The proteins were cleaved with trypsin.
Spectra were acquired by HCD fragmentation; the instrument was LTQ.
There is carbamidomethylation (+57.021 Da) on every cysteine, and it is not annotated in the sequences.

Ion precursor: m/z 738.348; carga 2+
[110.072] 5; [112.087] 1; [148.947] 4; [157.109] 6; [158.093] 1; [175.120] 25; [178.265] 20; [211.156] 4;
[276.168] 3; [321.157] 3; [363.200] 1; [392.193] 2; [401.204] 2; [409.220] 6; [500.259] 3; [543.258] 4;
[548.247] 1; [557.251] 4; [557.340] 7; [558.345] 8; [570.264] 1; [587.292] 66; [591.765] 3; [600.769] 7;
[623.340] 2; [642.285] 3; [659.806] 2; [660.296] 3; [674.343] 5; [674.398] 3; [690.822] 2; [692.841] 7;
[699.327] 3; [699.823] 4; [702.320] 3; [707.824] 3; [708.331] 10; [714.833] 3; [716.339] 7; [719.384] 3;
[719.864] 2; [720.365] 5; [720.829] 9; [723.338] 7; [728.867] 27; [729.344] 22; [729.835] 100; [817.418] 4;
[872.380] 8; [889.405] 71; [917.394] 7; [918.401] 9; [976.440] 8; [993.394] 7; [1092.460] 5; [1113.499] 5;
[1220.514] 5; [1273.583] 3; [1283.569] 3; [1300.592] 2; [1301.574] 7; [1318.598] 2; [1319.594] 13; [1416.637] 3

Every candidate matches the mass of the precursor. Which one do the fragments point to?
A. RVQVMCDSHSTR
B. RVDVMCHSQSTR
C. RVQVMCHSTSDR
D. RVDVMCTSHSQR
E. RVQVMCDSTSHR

It's A: RVQVMCDSHSTR. Ion types: b and y; matched: 17 for A, 10 for B, 8 for C, 5 for D and 12 for E.

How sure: 0.99
What each peak is: {"110.072": "immonium H", "112.087": "immonium R-17", "157.109": "y1-18", "158.093": "y1-17", "175.120": "y1", "276.168": "y2", "363.200": "y3", "500.259": "y4", "548.247": "b9-18^2+", "557.251": "b9^2+", "570.264": "y5-17", "587.292": "y5", "591.765": "b10-18^2+", "600.769": "b10^2+", "642.285": "b11-18^2+", "660.296": "y11^2+", "702.320": "y6", "729.344": "precursor-18^2+", "729.835": "precursor-17^2+", "872.380": "b7-17", "889.405": "b7", "976.440": "b8", "993.394": "y8", "1092.460": "y9", "1113.499": "b9", "1220.514": "y10", "1273.583": "a11", "1283.569": "b11-18", "1301.574": "b11", "1319.594": "y11"}